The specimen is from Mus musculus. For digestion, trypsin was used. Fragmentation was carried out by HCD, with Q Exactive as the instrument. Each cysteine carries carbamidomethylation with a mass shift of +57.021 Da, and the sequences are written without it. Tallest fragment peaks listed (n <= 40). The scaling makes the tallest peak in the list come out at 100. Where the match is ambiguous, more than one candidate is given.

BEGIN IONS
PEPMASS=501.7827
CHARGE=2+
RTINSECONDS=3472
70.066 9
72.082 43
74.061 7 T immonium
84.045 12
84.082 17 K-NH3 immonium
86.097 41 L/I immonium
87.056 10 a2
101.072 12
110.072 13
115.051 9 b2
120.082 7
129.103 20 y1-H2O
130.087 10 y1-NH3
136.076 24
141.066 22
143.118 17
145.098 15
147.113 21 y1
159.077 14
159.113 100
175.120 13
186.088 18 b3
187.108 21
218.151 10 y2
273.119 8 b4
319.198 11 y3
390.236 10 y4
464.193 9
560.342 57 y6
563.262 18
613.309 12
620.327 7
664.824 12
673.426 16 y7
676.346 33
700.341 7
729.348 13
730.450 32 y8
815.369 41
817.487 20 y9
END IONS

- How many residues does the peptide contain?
  12 amino acid residues.

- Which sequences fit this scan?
  GGASGLGLATAK (99%)

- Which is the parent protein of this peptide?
  3-hydroxyacyl-CoA dehydrogenase type-2 (Hsd17b10, A2AFQ2), residues 17 to 28.

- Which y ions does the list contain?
  y1, y2, y3, y4, y6, y7, y8 and y9.

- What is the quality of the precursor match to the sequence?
  The calculated m/z is 501.7826, so the error is +0.3 ppm.

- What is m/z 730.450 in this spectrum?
  Assignment for m/z 730.450: y8, i.e. the last 8 residues (GLGLATAK), charge 1+.